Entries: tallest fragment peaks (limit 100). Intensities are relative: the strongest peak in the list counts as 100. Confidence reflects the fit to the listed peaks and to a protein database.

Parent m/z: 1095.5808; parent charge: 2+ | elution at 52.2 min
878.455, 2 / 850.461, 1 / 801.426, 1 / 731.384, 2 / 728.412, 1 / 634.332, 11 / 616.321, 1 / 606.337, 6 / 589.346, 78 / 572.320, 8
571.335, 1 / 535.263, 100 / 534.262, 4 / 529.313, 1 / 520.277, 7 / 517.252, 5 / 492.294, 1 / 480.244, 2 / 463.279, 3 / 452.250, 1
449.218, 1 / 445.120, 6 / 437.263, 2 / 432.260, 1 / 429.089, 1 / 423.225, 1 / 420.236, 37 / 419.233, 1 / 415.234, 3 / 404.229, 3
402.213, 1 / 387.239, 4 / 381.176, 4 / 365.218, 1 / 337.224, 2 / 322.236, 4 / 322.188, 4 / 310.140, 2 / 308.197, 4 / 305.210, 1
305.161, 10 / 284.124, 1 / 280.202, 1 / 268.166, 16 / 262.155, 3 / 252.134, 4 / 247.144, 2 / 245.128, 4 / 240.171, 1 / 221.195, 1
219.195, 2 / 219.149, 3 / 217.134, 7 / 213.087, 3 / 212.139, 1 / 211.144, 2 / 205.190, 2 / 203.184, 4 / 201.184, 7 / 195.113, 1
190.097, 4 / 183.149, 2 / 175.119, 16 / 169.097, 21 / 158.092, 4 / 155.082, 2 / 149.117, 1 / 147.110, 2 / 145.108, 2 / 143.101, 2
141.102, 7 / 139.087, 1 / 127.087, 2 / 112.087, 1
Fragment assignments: 175.119 = y1 | 322.188 = y2 | 492.294 = y4 | 589.346 = y5 | 801.426 = y7 | 420.236 = b1 | 535.263 = b2 | 634.332 = b3 | 731.384 = b4 | 878.455 = b5 | 158.092 = y1-NH3 | 305.161 = y2-NH3 | 404.229 = y3-NH3 | 572.320 = y5-NH3 | 517.252 = b2-H2O | 616.321 = b3-H2O | 606.337 = a3 | 850.461 = a5 | 127.087 = internal-GP-CO | 141.102 = internal-PA-CO | 155.082 = internal-GP | 169.097 = internal-PA | 183.149 = internal-PL-CO | 195.113 = internal-PP | 211.144 = internal-PL | 213.087 = internal-PD | 217.134 = internal-PF-CO | 219.149 = internal-VF-CO | 245.128 = internal-PF | 247.144 = internal-VF | 252.134 = internal-GPP | 268.166 = internal-PAV | 284.124 = internal-DPA | 308.197 = internal-PPL | 310.140 = internal-PDP | 365.218 = internal-GPPL | 381.176 = internal-PDPA | 415.234 = internal-PAVF | 423.225 = internal-PLPD | 449.218 = internal-PFFG | 480.244 = internal-PDPAV | 520.277 = internal-PPLPD | 112.087 = imm. R-NH3 | 305.210 = intact tag
Putative peptide: [+304.2054]-DDVPFFGPPLPDPAVFR
Confidence: confident
PTMs: an iTRAQ 8-plex tag on the N-terminus | Calculated mass: 2189.1464 Da | Precursor mass error: +0.3 ppm | Source protein: Rap1 GTPase-activating protein (Rap1gap, A0A8I5ZN32) | Protein positions: 404-420 | Neutral mass: 2189.147 Da | Residues the ladder does not order: F6-L10, P11-D12, A14-V15

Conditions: The sample under study is from Rattus rattus. Experimental condition: material: INS-1E insulinoma cells; strain: INS-1E. Digestion protease: trypsin. Tandem mass spectra were obtained on LTQ Orbitrap Velos by means of HCD fragmentation.